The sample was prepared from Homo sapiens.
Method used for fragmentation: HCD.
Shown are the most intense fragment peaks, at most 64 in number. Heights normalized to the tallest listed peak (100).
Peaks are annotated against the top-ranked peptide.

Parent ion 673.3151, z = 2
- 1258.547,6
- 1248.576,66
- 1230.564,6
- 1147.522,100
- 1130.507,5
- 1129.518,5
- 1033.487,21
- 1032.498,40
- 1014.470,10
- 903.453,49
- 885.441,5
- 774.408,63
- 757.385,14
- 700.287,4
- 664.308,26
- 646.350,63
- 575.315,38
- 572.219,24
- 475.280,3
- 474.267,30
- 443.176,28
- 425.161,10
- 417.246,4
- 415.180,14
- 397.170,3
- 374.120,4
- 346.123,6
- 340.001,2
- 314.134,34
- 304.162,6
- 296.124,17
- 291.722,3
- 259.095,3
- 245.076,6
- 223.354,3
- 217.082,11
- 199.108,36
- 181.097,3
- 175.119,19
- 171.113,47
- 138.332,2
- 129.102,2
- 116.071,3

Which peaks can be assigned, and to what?
y1 175.119
y2 304.162
y3 417.246
y4 474.267
y5 575.315
y6 646.350
y7 774.408
y8 903.453
y9 1032.498
y10 1147.522
y11 1248.576
b2 199.108
b3 314.134
b4 443.176
b5 572.219
y7-17 757.385
y8-18 885.441
y10-18 1129.518
y11-18 1230.564
b2-18 181.097
b3-18 296.124
a2 171.113
a4 415.180
p-18^2 664.308
internal-TD 217.082
internal-DE 245.076
internal-EE 259.095
internal-TDE 346.123
internal-DEE 374.120

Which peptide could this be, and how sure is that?
1. PTDEEQATGLER, 0.99

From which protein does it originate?
Cytochrome c oxidase subunit 5B, mitochondrial (COX5B, P10606), residues 38 to 49.

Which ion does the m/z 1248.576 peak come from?
It is y11 at m/z 1248.576: the last 11 residues (TDEEQATGLER), charge 1+.

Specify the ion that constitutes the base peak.
m/z 1147.522 is due to y10, that is, the last 10 residues (DEEQATGLER), charge 1+.

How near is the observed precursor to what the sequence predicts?
Compared with the calculated m/z (673.3151), the error amounts to -0.1 ppm.